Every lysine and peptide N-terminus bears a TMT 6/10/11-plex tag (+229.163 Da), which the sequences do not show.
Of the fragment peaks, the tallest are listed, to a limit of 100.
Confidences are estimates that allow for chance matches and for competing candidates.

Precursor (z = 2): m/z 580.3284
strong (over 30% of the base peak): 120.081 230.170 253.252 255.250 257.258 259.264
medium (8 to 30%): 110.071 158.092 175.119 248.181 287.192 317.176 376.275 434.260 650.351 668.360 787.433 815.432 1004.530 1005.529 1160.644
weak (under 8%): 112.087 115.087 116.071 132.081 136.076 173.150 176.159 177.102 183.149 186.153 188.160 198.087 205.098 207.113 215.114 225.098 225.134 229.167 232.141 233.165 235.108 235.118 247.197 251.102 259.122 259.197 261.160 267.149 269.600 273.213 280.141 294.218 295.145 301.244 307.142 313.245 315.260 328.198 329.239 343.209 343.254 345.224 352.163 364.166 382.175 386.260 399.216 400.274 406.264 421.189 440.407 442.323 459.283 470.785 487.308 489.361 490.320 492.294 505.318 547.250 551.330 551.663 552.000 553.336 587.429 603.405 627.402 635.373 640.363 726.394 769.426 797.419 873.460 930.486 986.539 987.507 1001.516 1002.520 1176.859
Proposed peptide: GFFSFLGR
Estimated probability: 99%
PTMs: only the fixed ones
Precursor error: +2.9 ppm
Share of listed intensity explained: 31%
Bond coverage: 6 of 7
Protein: HR-like lesion-inducer (KIW84_063726, A0A9D5A837)
Location: 2-9
Measured neutral mass: 1158.642 Da
Peaks accounted for:
mz,ion
175.119,y1
232.141,y2
345.224,y3
492.294,y4
726.394,y6
873.460,y7
287.192,b1
434.260,b2
668.360,b4
815.432,b5
158.092,y1-NH3
215.114,y2-NH3
328.198,y3-NH3
650.351,b4-H2O
797.419,b5-H2O
259.197,a1
406.264,a2
553.336,a3
640.363,a4
787.433,a5
364.166,FFS-H2O internal
382.175,FFS internal
112.087,immonium R-NH3
120.081,immonium F
230.170,whole tag

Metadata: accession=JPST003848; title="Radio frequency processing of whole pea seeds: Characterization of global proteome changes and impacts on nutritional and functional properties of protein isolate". Sample organism: Lathyrus oleraceus subsp. oleraceus. The sample: material: seed protein isolate. Peptides were produced with trypsin as the protease. The measurements were made on Q Exactive.